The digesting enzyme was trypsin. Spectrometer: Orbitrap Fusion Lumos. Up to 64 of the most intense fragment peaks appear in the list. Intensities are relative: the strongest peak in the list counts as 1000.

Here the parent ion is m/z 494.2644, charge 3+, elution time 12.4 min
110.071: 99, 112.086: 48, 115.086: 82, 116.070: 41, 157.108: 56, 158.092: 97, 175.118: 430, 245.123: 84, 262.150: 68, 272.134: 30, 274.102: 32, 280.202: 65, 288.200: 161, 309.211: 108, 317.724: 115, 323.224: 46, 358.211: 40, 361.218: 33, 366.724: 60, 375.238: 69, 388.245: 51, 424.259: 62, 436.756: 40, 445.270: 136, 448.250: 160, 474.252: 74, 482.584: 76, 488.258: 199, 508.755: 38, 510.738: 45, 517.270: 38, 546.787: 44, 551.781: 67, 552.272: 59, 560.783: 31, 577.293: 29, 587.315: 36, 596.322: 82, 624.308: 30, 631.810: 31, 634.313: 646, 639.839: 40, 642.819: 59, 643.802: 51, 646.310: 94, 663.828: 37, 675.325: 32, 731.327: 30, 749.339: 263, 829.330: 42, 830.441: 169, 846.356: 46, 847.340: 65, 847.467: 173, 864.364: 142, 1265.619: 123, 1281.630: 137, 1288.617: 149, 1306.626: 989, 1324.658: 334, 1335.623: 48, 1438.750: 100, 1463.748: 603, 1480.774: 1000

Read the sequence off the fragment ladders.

With m/z 494.2644 and charge 3+, the precursor has a neutral mass of 1479.771 Da.

y-ion series, C-terminus onward, starting at 19.018 (water plus a proton):
y1 175.118: +156.100 = R
y2 262.150: +87.032 = S
y3 361.218: +99.068 = V
y4 448.250: +87.032 = S
y5 577.293: +129.043 = E
y6 634.313: +57.020 = G
y7 749.339: +115.026 = D
y8 864.364: +115.025 = D
From the final y ion to the full peptide (MH+): 616.41 = perhaps R + R, after taking off the terminal +304.21

These singly charged ions give only part of the sequence: [616.41]DDGESVSR.

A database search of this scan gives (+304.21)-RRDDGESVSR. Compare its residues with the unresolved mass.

616.41 = (+304.21)-RR (calculated 616.409)
Peptide mass: 1479.771 Da (calculated).

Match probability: 99%
Marked peaks:
mz,ion
112.09,imm R-NH3
157.11,y1-H2O+
158.09,y1-NH3+
175.12,y1+
245.12,y2-NH3+
262.15,y2+
274.10,GES internal
309.21,b2++
358.21,b3-NH3++
361.22,y3+
366.72,b3++
448.25,y4+
488.26,precursor-H2O+++
508.76,b6-NH3++
510.74,y9++
517.27,b6++
551.78,b7-H2O++
552.27,b7-NH3++
560.78,b7++
577.29,y5+
634.31,y6+
731.33,y7-H2O+
749.34,y7+
830.44,b4-NH3+
846.36,y8-H2O+
847.34,y8-NH3+
847.47,b4+
864.36,y8+
1480.77,precursor+